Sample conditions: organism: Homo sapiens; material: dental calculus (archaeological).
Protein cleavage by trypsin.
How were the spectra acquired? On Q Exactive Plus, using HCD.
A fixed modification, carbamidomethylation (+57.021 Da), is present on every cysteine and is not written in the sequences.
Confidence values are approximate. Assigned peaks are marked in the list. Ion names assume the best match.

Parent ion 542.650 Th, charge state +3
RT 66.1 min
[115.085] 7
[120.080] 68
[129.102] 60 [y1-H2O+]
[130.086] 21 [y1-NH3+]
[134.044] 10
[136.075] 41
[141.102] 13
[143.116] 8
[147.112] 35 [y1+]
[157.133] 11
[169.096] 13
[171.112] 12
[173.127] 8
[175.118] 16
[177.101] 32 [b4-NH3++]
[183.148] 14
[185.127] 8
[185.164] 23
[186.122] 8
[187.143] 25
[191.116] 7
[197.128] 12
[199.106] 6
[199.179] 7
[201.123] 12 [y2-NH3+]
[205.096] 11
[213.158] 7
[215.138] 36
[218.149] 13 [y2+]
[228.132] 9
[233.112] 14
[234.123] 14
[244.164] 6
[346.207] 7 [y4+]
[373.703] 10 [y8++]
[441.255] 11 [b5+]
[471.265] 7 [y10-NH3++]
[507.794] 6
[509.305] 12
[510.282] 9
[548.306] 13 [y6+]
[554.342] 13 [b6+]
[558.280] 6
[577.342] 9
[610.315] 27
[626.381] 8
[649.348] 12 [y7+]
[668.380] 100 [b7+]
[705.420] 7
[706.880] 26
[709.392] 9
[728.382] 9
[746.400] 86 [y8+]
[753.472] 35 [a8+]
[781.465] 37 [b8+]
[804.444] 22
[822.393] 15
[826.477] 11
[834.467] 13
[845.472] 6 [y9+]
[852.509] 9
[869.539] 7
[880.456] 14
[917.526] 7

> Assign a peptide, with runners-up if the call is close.
ARAAALNIVPTTTGAAK 99%

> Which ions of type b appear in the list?
b5, b6, b7 and b8.

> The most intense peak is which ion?
You are looking at b7+ at m/z 668.380, which corresponds to the first 7 residues (ARAAALN), charge 1+.

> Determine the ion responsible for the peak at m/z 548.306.
You are looking at y6+ at m/z 548.306, which corresponds to the last 6 residues (TTGAAK), charge 1+.

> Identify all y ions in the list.
y1, y2, y4, y6, y7, y8 and y9.